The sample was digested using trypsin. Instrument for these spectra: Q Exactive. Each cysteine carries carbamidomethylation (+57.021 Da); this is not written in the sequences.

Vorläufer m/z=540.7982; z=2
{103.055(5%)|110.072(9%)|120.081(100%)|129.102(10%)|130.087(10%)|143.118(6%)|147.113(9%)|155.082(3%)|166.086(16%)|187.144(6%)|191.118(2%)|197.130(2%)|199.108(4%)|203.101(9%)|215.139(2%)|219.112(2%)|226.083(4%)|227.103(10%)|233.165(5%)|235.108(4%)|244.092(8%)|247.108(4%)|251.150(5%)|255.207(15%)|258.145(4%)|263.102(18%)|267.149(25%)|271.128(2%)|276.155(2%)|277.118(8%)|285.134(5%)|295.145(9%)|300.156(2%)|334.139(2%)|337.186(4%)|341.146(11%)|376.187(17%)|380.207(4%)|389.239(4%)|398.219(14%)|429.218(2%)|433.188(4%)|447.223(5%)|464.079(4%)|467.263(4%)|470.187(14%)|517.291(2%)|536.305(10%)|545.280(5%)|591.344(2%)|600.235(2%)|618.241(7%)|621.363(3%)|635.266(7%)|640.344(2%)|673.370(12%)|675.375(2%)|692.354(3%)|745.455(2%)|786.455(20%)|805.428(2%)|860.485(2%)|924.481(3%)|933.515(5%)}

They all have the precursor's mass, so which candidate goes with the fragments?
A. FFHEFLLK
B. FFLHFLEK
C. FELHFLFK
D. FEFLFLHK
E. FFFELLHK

Choice B (FFLHFLEK). Match counts for b and y ions: 5 for A, 13 for B, 4 for C, 4 for D and 5 for E.

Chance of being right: 0.99
Peak labels: F immonium = 120.081, a2 = 267.149, y6 = 786.455, internal FLH = 398.219, y5 = 673.370, y1-NH3 = 130.087, y4 = 536.305, y1-H2O = 129.102, y1 = 147.113, H immonium = 110.072, b2 = 295.145, internal LH = 251.150, y7 = 933.515, internal HF = 285.134, b4 = 545.280, y7²⁺ = 467.263, y3 = 389.239, y5²⁺ = 337.186, y2-H2O = 258.145, b5 = 692.354, a4 = 517.291, y2 = 276.155, b6 = 805.428